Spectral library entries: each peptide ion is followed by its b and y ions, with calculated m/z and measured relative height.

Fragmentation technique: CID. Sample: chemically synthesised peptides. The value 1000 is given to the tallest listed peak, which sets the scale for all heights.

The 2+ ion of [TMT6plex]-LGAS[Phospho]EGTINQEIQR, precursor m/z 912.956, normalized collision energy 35
1058.559 [1000] y9
787.406 [980] y6
1187.601 [950] y10
900.490 [510] y7
673.363 [450] y5
767.354 [410] b5
1001.537 [400] y8
824.375 [380] b6
416.262 [320] y3
471.313 [310] b3
400.276 [290] b2
545.304 [280] y4
343.254 [260] b1
1152.550 [260] b9
1650.794 [260] b13
1482.658 [240] y13
741.833 [220] y13^2+
638.311 [210] b4
1522.735 [190] b12
1280.609 [180] b10
713.322 [160] y12^2+
1038.507 [150] b8
1409.651 [150] b11
1354.600 [140] y11
1425.637 [140] y12
529.783 [100] y9^2+
303.178 [90] y2
501.272 [80] y8^2+
594.304 [60] y10^2+
677.804 [30] y11^2+
450.749 [20] y7^2+
925.423 [20] b7

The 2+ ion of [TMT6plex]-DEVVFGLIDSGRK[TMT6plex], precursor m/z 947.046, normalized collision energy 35
676.430 [1000] y4
1217.661 [816] b9
376.276 [469] y1
774.951 [469] y12^2+
672.377 [326] b4
474.240 [286] b2
573.308 [286] b3
904.541 [286] y6
1221.715 [286] y9
1074.647 [265] y8
819.445 [224] b5
876.466 [204] b6
791.457 [184] y5
989.551 [184] b7
1320.784 [184] y10
345.197 [122] b1
710.430 [102] y11^2+
1102.635 [102] b8
1419.852 [102] y11
1517.816 [102] b12
1548.895 [102] y12
589.398 [82] y3
660.896 [82] y10^2+
759.412 [82] b12^2+
1017.625 [61] y7
1304.694 [61] b10
611.361 [41] y9^2+

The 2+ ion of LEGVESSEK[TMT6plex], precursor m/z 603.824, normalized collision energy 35
808.425 [1000] y5
679.382 [870] y4
376.276 [410] y1
505.318 [410] y2
592.350 [370] y3
964.515 [230] y7
528.266 [190] b5
399.224 [180] b4
243.134 [150] b2
300.155 [140] b3
482.761 [120] y7^2+
547.282 [90] y8^2+
831.373 [90] b8
702.330 [60] b7
907.493 [40] y6
404.716 [30] y5^2+
615.298 [30] b6
454.250 [20] y6^2+

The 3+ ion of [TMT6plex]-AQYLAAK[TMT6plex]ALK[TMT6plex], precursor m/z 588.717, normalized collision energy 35
732.471 [1000] y9^2+
494.850 [680] y5^2+
376.276 [640] y1
560.397 [640] y3
602.876 [640] b7^2+
638.395 [480] b8^2+
429.266 [440] b2
489.360 [440] y2
530.368 [440] y6^2+
668.442 [440] y8^2+
705.413 [440] b4
459.331 [400] y4^2+
694.937 [400] b9^2+
776.450 [360] b5
301.207 [320] b1
592.329 [280] b3
847.488 [200] b6
988.692 [120] y5
1059.729 [120] y6
917.655 [80] y4
188.642 [40] y1^2+

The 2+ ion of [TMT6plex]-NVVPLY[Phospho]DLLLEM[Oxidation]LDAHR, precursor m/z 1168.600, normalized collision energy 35
1110.543 [1000] b7
542.350 [790] b3
1794.850 [560] y14
443.282 [380] b2
1226.656 [240] y10
1000.488 [180] y8
1336.712 [180] b9
383.215 [160] y3
1449.796 [150] b10
1893.918 [150] y15
887.404 [140] y7
1578.838 [140] b11
1953.985 [140] b14
1113.572 [130] y9
1697.797 [130] y13
344.213 [100] b1
758.361 [100] y6
1223.627 [80] b8
995.516 [60] b6
1081.544 [60] b16^2+
611.326 [50] y5
996.997 [50] y16^2+
1341.683 [50] y11
498.242 [40] y4
752.487 [40] b5
897.928 [40] y14^2+
947.463 [40] y15^2+
1584.713 [30] y12
1838.958 [30] b13
1992.986 [30] y16
639.403 [20] b4
1725.874 [20] b12